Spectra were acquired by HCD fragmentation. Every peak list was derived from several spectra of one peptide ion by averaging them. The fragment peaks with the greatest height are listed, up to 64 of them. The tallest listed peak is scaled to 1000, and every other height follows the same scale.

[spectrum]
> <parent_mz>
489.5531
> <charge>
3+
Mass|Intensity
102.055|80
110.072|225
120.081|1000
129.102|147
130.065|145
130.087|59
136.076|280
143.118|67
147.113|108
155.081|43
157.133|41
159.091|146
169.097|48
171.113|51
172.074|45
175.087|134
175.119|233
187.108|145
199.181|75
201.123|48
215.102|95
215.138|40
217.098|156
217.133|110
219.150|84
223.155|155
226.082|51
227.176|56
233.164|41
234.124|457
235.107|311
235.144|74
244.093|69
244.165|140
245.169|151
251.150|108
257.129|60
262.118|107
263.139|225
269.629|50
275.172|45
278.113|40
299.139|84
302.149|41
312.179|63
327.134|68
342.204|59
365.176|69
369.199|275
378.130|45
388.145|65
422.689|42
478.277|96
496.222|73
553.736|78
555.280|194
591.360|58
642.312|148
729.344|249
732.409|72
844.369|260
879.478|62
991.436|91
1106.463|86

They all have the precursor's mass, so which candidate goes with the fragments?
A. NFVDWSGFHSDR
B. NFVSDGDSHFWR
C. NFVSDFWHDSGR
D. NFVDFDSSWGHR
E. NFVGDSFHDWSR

It's D: NFVDFDSSWGHR.

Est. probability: 0.99
Explained peaks: 110.072 is immonium H, 120.081 is immonium F, 159.091 is immonium W, 175.119 is y1, 187.108 is int VD-CO, 215.102 is int VD, 234.124 is a2, 262.118 is b2, 269.629 is y4-NH3(2+), 312.179 is y2, 365.176 is y6(2+), 369.199 is y3, 378.130 is int DFD, 422.689 is y7(2+), 496.222 is y8(2+), 553.736 is y9(2+), 555.280 is y4, 642.312 is y5, 729.344 is y6, 844.369 is y7, 991.436 is y8, 1106.463 is y9